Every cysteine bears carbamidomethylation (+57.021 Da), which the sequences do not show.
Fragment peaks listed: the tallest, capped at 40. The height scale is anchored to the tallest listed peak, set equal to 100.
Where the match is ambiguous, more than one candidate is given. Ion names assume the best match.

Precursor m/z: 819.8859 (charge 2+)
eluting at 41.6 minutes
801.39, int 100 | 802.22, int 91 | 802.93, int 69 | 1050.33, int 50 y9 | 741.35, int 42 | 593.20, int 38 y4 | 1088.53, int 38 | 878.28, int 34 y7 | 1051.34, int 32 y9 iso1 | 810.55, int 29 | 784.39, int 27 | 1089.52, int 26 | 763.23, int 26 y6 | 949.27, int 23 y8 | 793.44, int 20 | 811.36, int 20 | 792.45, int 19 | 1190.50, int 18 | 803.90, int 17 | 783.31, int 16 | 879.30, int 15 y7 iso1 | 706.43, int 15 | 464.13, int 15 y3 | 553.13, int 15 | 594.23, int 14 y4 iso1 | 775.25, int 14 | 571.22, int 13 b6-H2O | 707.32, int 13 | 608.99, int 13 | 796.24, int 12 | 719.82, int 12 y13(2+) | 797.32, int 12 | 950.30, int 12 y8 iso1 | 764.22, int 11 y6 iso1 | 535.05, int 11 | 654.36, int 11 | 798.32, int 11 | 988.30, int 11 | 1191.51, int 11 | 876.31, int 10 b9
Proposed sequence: SLTTSVTADGIEECR
Confidence in the match: confident
Other candidates: none close
PTMs: only the fixed ones; Elemental formula: C65H111N19O28S; Calculated monoisotopic mass: 1637.7567 Da; Precursor mass error: +0.4 ppm; Share of listed intensity explained: 31%; Backbone bonds with an ion: 7 of 14; Measured neutral mass: 1637.757 Da

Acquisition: The proteins underwent trypsin digestion. Ions fragmented via CID. The fragment scans are low resolution (about ±0.5 m/z).